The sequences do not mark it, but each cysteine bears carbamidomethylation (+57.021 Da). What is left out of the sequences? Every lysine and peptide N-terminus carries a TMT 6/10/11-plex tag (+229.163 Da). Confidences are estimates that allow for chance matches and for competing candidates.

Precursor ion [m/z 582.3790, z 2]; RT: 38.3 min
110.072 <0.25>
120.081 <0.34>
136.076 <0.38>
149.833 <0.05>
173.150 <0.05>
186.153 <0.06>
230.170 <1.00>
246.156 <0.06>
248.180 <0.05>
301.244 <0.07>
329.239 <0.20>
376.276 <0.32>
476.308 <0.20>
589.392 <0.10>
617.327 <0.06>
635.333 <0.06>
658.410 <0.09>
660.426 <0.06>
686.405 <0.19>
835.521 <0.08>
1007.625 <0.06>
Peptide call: VLAFGAK (95%)
Elemental formula: C50[13C]8H96N10[15N]2O12
Calculated mass: 1162.7480 Da
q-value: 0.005
Source protein: Transmembrane protein 214 (tmem214, F1QEL0)
Taxon: Danio rerio
Neutral mass: 1162.743 Da
Residues whose order the peaks leave open: L2-F4, G5-A6
Explained peaks:
110.072 <0.25> [?]
120.081 <0.34> [imm F]
136.076 <0.38> [?]
149.833 <0.05> [?]
173.150 <0.05> [?]
186.153 <0.06> [?]
230.170 <1.00> [intact tag]
246.156 <0.06> [?]
248.180 <0.05> [?]
301.244 <0.07> [a1]
329.239 <0.20> [b1]
376.276 <0.32> [y1]
476.308 <0.20> [?]
589.392 <0.10> [?]
617.327 <0.06> [?]
635.333 <0.06> [?]
658.410 <0.09> [?]
660.426 <0.06> [b4]
686.405 <0.19> [?]
835.521 <0.08> [y6]
1007.625 <0.06> [?]

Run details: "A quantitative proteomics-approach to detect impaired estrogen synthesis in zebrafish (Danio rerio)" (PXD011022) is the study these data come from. Source organism: Danio rerio. Recorded for this sample: material: testis; time: 21 days exposure. Enzyme: trypsin. The measurements were made on Q Exactive.